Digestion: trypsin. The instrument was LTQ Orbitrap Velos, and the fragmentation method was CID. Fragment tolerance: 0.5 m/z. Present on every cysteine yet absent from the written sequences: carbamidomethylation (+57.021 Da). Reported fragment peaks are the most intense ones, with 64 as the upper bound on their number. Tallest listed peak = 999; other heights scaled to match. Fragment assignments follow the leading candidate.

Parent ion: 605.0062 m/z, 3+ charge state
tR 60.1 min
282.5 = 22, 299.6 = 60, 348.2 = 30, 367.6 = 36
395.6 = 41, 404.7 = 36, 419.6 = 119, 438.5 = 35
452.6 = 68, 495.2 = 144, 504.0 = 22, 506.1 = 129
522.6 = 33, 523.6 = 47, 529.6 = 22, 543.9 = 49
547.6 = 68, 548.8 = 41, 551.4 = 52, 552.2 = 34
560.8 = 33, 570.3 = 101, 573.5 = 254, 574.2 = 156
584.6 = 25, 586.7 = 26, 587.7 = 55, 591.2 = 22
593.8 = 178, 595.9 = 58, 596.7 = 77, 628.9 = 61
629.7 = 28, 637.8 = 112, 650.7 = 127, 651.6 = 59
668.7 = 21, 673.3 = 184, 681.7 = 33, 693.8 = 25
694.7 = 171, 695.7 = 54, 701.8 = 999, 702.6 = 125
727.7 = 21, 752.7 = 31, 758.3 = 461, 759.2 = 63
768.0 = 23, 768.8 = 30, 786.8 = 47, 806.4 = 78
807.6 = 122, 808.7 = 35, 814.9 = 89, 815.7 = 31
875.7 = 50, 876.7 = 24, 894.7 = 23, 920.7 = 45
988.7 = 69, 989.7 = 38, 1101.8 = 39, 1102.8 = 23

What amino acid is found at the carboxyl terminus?
Arginine, symbol R.

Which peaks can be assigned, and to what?
419.6 is y3 +PHR[Label:13C(6)15N(4)], 547.6 is y4 +Q, 694.7 is y5 +F, 807.6 is y6 +I, 920.7 is y7 +L, 573.5 is y9++ +PQ, 637.8 is y10++ +Q, 673.3 is y11++ +A, 701.8 is y12++ +G, 758.3 is y13++ +L, 506.1 is y13+++, 814.9 is y14++ +I, 299.6 is b3 +QGI, 668.7 is b7, 529.6 is y4-H2O, 523.6 is b6-NH3, 650.7 is b7-H2O, 495.2 is b10-H2O++, 695.7 is y5 13C, 808.7 is y6 13C

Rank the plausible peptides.
QGILGAQPQLIFQPHR[Label:13C(6)15N(4)]
Chance of being right: 0.99